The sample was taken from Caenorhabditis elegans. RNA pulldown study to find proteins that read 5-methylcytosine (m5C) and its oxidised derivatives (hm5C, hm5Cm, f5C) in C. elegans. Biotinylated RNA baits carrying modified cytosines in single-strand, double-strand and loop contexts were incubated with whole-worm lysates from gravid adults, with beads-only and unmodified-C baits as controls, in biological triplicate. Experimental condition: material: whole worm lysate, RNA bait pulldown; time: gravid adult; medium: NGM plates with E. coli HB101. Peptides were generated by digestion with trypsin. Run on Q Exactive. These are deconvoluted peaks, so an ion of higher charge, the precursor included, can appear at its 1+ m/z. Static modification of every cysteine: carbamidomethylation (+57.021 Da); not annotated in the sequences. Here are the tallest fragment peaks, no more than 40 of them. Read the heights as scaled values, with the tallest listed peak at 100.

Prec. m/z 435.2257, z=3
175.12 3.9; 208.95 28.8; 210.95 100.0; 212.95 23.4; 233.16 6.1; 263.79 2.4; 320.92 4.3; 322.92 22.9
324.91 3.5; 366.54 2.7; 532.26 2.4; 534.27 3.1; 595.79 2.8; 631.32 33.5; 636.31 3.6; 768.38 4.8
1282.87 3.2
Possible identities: {"IFFQHPDLMR": "secure, 99%"}
Precursor mass error: +0.7 ppm
Explained intensity: 22%
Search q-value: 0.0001
Measured neutral mass: 1302.655 Da
Peak annotations:
175.12,y1
233.16,a2
534.27,y4
595.79,y9 2+
631.32,y5
768.38,y6